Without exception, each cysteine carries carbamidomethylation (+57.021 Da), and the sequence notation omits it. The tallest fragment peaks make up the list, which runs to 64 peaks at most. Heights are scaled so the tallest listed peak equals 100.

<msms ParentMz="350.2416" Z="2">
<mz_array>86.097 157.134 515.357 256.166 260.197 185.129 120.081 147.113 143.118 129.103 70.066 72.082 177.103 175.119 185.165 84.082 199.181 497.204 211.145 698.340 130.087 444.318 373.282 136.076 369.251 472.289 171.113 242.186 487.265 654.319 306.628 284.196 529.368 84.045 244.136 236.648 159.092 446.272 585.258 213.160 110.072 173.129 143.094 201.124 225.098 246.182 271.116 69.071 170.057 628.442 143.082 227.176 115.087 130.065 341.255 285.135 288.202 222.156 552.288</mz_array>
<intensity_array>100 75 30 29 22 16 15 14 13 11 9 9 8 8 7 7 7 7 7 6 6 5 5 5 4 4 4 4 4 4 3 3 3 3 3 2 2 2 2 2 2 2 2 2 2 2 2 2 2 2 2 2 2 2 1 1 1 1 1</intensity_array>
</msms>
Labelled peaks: {"immonium L/I": 86.10, "a2": 157.13, "y5": 515.36, "b3": 256.17, "y2": 260.20, "b2": 185.13, "y1": 147.11, "y1-H2O": 129.10, "immonium K-NH3": 84.08, "internal IL-CO": 199.18, "y1-NH3": 130.09, "y4": 444.32, "y3": 373.28, "internal IAAI": 369.25, "y2-H2O": 242.19, "y6": 628.44, "internal AA": 143.08, "internal IL": 227.18, "internal AA-CO": 115.09}
Top candidate: AIAAILK (confidence 0.99)
Chemical formula: C33H62N8O8; Mass error: -0.6 ppm; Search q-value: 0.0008; Taxon: Sordaria macrospora; Observed mass: 698.469 Da

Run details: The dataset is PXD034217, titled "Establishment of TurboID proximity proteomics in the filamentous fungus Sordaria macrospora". Organism(s): Sordaria macrospora. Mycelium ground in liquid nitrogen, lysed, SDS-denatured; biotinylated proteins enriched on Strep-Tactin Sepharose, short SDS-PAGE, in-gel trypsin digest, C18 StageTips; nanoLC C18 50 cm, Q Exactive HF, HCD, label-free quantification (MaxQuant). Sample details: material: mycelium; medium: Sordaria Westergaard's medium with 50 nM biotin and 40 mg/L arginine; time: 4 days growth; treatment: biotin boost 10 µM, 30 min; extract: biotin affinity purification (Strep-Tactin). The proteins had been digested by trypsin. Tandem mass spectra were obtained on Q Exactive HF. Charge deconvolution was applied to those fragments whose charge was readable.